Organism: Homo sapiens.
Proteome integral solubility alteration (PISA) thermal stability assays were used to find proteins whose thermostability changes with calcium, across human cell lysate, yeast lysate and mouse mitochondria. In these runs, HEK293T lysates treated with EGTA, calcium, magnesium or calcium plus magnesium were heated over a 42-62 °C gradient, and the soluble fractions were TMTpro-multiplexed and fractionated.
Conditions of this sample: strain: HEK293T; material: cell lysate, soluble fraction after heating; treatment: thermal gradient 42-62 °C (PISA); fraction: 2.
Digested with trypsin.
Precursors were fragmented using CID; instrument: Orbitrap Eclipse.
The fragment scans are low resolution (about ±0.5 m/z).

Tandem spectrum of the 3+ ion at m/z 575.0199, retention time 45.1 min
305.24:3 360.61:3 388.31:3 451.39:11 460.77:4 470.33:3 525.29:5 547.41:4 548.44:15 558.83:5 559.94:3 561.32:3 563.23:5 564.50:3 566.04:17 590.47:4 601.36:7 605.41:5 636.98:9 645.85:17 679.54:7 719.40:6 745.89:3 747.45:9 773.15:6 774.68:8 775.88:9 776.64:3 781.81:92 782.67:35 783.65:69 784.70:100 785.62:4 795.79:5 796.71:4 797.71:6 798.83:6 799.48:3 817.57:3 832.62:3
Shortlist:
  (tmtpro)-SNVNIGNLRK(tmtpro) (confidence 90%)
Mods: a TMTpro tag on the N-terminus and a TMTpro tag on K10
Formula: C62[13C]14H133N19[15N]4O21
Error: -1.1 ppm
Explained intensity: 8%
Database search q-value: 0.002
Source protein: Phosphatidylinositide phosphatase SAC2 (INPP5F, Q9Y2H2)
Order not fixed by the main ion series: S1-V3, G6-R9
Peak labels: 451.39 y1, 636.98 b9^2, 719.40 b4, 605.41 b3, 590.47 y2-NH3, 832.62 b5, 817.57 y4-NH3